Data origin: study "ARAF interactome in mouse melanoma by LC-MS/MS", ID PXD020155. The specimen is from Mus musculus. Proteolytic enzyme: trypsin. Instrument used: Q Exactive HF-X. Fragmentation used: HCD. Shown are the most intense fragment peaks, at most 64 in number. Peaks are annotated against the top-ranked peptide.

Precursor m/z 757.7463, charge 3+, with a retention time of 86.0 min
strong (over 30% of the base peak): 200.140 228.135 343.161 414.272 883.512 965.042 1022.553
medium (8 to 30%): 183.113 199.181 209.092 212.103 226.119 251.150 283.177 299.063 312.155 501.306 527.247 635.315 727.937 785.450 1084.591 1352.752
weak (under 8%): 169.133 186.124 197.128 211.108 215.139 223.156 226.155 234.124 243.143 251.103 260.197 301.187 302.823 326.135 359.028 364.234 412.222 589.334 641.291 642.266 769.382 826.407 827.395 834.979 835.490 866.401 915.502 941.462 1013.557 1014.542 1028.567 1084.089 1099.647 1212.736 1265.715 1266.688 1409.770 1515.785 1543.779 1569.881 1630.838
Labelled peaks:
260.197  y2 +IK
414.272  y4 +PG
501.306  y5 +S
251.150  y5++
364.234  y7++ +LL
1099.647  y10 +SRE
1212.736  y11 +I
727.937  y13++ +LE
1569.881  y14 +D
785.450  y14++
834.979  y15++ +V
883.512  y16++ +P
965.042  y17++ +Y
1022.553  y18++ +D
228.135  b2 +NI
343.161  b3 +D
1013.557  y18-H2O++
211.108  b2-NH3
326.135  b3-NH3
200.140  a2
169.133  int(PV-CO)
197.128  int(PV)
312.155  int(PVD)
Plausible peptides: {"NIDYPVDLEISRELLSPGIK": 0.99}
Modified residues: none
Mass error: +0.6 ppm
Share of listed intensity explained: 65%
Bond coverage: 12 of 19
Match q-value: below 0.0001
Stretches of unproven order: N1-I2, L8-E9, S11-E13, P17-G18, I19-K20